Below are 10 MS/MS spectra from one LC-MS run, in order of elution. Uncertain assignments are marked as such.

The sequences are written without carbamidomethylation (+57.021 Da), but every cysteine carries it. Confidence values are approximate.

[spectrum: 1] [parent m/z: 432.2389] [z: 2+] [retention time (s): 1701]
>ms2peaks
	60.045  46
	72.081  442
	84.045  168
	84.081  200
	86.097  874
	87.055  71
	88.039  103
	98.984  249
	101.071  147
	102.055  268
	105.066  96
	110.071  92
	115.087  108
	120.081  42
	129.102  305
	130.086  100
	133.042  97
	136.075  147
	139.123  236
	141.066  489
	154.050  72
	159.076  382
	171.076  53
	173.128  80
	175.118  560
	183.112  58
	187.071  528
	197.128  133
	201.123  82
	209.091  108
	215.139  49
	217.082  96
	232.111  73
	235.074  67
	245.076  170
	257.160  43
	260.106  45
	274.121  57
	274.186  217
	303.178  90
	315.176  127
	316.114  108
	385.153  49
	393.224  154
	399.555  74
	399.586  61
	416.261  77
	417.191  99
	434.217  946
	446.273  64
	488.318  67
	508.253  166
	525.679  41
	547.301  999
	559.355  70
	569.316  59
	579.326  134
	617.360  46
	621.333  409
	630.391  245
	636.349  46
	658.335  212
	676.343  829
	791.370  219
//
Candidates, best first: {"VGQYLGAR": "65%", "NKLDAFR": "15%"}
What each peak is, taking the likeliest candidate:
72.081  immonium V
84.045  immonium Q-NH3
86.097  immonium L/I
101.071  immonium Q
129.102  a(2)
136.075  immonium Y
175.118  y(1)
257.160  a(3)
303.178  y(3)
416.261  y(4)
579.326  y(5)
Apparently also in the isolation window: ADELCVR (2+), giving b(2) 187.071, y(2) 274.186, b(3) 316.114, y(3) 434.217, y(4) 547.301, y(5) 676.343, y(6) 791.370

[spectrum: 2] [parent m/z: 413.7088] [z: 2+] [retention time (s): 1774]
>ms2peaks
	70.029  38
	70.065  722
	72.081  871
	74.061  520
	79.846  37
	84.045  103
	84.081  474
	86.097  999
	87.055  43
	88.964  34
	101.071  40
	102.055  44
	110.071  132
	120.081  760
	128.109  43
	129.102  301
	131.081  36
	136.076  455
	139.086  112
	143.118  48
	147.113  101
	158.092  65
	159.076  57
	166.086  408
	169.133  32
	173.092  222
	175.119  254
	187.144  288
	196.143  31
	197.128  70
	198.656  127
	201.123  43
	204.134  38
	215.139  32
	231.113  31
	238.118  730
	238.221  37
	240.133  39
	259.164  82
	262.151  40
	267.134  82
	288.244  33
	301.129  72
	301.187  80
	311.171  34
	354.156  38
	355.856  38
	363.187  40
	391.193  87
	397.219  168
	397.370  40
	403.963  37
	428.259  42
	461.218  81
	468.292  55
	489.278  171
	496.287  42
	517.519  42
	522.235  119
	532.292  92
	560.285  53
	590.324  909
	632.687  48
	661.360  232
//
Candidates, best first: {"KGQM(ox)VTF": "30%"}
What each peak is:
72.081  immonium V
74.061  immonium T
84.045  immonium Q-NH3
84.081  immonium K-NH3
101.071  immonium Q
120.081  immonium F
166.086  y(1)
231.113  b(4)++
267.134  y(2)
397.219  b(4)-CH4SO
461.218  b(4)
496.287  b(5)-CH4SO
532.292  a(5)
560.285  b(5)

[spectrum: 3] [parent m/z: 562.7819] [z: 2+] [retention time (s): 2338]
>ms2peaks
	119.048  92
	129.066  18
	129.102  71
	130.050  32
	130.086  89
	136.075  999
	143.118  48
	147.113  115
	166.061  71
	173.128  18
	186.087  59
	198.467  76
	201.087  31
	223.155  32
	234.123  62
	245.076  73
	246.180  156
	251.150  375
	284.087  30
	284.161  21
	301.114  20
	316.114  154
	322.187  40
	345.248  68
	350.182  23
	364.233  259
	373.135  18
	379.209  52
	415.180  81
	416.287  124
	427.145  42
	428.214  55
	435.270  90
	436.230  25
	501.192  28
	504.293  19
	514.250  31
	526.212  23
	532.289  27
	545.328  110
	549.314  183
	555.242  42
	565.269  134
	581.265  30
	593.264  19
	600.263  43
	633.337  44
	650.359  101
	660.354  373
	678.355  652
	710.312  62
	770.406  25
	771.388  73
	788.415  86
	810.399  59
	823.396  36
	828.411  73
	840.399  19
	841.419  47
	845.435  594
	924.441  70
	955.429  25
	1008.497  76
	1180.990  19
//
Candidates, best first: no peptide assigned
Seems to contain ions of: IHLANEYGQDEAVVK (3+), giving y(1) 147.113, y(2) 246.180, b(2) 251.150, y(3) 345.248, b(3) 364.233, y(4) 416.287, b(4) 435.270, y(5) 545.328, b(5) 549.314, y(6) 660.354, b(6) 678.355, y(7) 788.415, b(7) 841.419, y(8) 845.435, y(9) 1008.497

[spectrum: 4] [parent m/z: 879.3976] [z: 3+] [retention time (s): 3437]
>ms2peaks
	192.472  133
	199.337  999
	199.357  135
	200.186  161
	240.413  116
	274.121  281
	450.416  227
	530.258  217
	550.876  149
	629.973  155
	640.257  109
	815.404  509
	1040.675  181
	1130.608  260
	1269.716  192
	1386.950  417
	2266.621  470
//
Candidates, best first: unknown

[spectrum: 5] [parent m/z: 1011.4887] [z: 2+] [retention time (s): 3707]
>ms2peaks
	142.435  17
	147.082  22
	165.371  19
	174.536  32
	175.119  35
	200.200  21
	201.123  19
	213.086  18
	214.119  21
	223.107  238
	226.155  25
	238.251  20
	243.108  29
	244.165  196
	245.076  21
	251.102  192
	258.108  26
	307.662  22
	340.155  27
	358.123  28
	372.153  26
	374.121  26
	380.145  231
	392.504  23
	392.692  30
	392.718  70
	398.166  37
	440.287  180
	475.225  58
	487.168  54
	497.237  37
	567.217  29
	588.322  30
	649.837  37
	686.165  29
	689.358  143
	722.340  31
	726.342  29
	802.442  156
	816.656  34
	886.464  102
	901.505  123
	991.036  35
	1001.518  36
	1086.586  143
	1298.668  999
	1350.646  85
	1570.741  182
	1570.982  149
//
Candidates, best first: unassigned

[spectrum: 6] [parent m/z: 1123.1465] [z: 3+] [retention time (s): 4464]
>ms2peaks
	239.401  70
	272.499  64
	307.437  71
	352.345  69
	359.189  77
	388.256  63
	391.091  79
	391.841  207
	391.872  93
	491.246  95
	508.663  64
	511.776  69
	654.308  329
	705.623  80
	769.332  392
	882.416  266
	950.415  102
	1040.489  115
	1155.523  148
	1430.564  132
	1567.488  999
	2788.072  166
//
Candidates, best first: unidentified

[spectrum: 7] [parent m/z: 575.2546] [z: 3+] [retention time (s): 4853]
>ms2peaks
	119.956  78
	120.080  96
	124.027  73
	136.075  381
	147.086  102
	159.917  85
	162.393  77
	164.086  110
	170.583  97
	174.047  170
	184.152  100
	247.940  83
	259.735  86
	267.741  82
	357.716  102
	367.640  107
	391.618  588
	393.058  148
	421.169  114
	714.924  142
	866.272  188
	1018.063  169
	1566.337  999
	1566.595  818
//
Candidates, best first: unassigned

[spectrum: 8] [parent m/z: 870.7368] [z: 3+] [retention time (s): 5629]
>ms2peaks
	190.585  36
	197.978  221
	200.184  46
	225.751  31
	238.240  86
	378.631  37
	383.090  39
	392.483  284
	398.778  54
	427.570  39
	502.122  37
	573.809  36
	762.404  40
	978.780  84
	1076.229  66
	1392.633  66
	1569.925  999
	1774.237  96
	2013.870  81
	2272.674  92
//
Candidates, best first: no reliable match

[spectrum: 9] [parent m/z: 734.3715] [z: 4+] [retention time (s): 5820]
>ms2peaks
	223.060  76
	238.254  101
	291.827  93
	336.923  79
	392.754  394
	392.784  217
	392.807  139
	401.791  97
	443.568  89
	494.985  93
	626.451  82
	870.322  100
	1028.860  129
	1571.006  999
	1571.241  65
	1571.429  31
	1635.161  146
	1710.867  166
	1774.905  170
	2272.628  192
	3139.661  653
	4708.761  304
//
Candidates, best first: no confident match

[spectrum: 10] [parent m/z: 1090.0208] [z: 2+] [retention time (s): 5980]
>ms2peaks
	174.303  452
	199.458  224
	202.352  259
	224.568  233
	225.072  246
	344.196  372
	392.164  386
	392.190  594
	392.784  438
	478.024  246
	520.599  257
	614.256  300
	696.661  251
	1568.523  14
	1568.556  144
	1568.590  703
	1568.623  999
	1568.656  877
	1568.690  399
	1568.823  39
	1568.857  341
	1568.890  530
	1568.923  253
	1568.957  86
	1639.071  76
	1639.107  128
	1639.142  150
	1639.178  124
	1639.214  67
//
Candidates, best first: no peptide assigned

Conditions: Sample: Schistosoma mansoni. Sample conditions: material: esophageal fragment of adult worm; time: adult, 45 days after mouse infection. The protease here was trypsin. What were the spectra measured on? Q Exactive HF.